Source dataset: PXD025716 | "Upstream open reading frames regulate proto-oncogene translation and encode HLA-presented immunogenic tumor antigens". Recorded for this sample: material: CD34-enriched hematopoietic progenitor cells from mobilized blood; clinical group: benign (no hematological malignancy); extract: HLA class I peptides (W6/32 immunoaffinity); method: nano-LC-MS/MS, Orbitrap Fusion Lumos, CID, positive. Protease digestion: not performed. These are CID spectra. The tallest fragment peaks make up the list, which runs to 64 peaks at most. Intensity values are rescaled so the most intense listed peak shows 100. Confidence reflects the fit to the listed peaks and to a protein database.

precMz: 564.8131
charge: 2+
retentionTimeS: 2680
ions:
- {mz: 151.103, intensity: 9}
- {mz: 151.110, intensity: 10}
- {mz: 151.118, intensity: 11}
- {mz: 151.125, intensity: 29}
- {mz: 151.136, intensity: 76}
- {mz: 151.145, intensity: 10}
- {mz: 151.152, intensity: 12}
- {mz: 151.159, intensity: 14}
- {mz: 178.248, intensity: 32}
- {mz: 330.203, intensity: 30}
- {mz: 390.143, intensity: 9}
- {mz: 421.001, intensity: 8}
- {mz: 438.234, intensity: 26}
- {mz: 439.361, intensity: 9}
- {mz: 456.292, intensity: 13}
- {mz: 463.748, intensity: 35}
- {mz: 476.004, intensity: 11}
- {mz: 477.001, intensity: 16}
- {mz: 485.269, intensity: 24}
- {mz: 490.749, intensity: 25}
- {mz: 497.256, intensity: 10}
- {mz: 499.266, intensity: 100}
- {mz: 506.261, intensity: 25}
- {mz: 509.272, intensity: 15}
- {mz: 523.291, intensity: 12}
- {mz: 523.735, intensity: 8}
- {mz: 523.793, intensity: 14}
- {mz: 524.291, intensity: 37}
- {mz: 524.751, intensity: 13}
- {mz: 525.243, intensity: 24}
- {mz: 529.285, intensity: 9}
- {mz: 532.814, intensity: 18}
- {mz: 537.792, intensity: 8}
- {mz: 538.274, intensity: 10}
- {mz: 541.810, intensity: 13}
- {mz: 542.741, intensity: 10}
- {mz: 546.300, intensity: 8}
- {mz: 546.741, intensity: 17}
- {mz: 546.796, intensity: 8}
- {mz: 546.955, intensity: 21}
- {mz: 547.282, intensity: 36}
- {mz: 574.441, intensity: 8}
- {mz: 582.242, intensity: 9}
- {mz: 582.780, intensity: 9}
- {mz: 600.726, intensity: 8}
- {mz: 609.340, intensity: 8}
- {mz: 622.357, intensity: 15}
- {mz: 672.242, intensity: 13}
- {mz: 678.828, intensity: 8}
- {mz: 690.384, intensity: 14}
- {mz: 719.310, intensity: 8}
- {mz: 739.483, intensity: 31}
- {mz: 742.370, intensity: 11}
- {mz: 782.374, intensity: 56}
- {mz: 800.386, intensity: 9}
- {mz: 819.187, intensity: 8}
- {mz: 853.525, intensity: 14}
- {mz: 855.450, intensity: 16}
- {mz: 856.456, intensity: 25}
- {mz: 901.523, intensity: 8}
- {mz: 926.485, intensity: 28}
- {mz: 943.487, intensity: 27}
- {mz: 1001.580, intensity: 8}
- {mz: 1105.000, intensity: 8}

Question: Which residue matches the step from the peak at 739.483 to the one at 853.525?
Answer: A residue mass of 114.043, that of asparagine (N), matches the observed gap of 114.042.

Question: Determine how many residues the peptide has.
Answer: Peptide length = 10 residues.

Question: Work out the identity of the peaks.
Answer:
- 390.143: b3
- 463.748: b8++
- 490.749: b9-NH3++
- 499.266: b9++
- 532.814: p-CH4SO++
- 739.483: y7
- 742.370: b6
- 853.525: y8
- 855.450: b7
- 926.485: b8

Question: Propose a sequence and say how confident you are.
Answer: M[Oxidation]QNPRVLAAL [very strong, 99%]

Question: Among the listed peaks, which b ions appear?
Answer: b3, b6, b7, b8 and b9.